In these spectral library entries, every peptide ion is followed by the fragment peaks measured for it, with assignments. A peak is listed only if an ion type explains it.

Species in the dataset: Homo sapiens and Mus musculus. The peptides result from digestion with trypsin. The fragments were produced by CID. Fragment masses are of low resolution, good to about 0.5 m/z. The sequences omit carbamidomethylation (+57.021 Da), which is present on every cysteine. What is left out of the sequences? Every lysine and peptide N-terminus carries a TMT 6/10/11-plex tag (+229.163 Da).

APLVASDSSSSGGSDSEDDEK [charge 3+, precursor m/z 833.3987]
<pre>
376.19   100 <y1>
505.15   35 <y2>
511.29   68 <b3>
610.25   49 <b4>
616.23   20 <b11^2>
620.21   20 <y3>
625.34   39 <y10-H2O^2>
634.49   89 <y10^2>
635.88   67 <b12-H2O^2>
673.43   66 <b13^2>
677.60   22 <y11^2>
681.46   50 <b5>
717.09   75 <b14^2>
721.35   41 <y12^2>
735.23   57 <y4>
764.86   22 <y13^2>
818.34   73 <b16^2>
864.36   34 <y5>
873.79   47 <b17-H2O^2 or b17-NH3^2>
882.33   18 <b17^2>
883.41   20 <b7>
951.36   58 <y6>
1057.37   27 <b9>
1061.91   84 <b20^2>
1066.36   70 <y7>
1067.38   27 <y7 iso1>
1144.43   20 <b10>
1210.33   30 <y9>
1249.41   22 <y10-H2O>
1250.59   20 <y10-H2O iso1>
1354.61   23 <y11>
</pre>
Confidence in the match: 0.99

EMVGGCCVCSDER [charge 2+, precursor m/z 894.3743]
<pre>
304.18   85 <y2>
359.18   44 <b1>
490.11   44 <b2>
491.12   16 <b2 iso1>
925.29   29 <y7>
1122.38   24 <b8>
1142.12   15 <y9>
1199.08   100 <y10>
1298.17   34 <y11>
1429.51   46 <y12>
</pre>
Confidence in the match: 0.99

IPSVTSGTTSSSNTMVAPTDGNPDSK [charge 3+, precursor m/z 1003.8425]
<pre>
343.21   13 <b1>
463.20   5 <y2>
580.16   28 <y9^2>
616.18   26 <y10^2>
675.48   23 <y4>
766.52   23 <b14-H2O^2>
775.45   16 <b14^2>
832.12   20 <b15-H2O^2>
846.56   11 <y6>
882.08   32 <y15^2>
890.53   35 <b16^2>
916.43   5 <y16-H2O^2>
917.04   12 <b17-H2O^2 or y16-NH3^2>
926.10   40 <b17^2>
961.68   8 <y7>
1111.09   5 <b21^2>
1159.33   100 <y9 or b22-H2O^2>
1230.28   48 <y10>
1231.15   30 <y10 iso1>
1680.61   9 <b15>
1851.00   21 <b17>
1852.06   20 <b17 iso1>
</pre>
Confidence in the match: 0.99

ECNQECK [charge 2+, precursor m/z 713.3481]
<pre>
331.33   16 <a1>
376.33   20 <y1>
536.26   75 <y2>
647.10   12 <y3-H2O>
665.15   11 <y3>
704.46   100 <p-H2O^2>
761.33   16 <b4>
793.55   15 <y4>
1050.30   16 <b6>
1067.31   53 <y6>
1068.46   40 <y6 iso1>
</pre>
Confidence in the match: 0.98

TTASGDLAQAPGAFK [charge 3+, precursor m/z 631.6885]
<pre>
374.81   42 <y5^2>
376.10   13 <y1>
410.54   10 <y6^2>
438.30   3 <b7^2>
473.62   7 <b8^2>
523.26   10 <y2>
524.25   5 <y2 iso1>
537.94   12 <b9^2>
564.18   3 <b10-H2O^2>
573.51   100 <b10^2>
621.96   2 <b11^2>
650.27   3 <b12^2>
651.09   3 <y4>
686.17   29 <b13^2>
748.39   42 <y5>
749.48   25 <y5 iso1>
759.79   16 <b14^2>
819.19   2 <y6>
946.34   2 <b8>
947.37   5 <y7>
1074.45   4 <b9>
1075.26   3 <b9 iso1>
1145.34   13 <b10>
</pre>
Confidence in the match: 0.99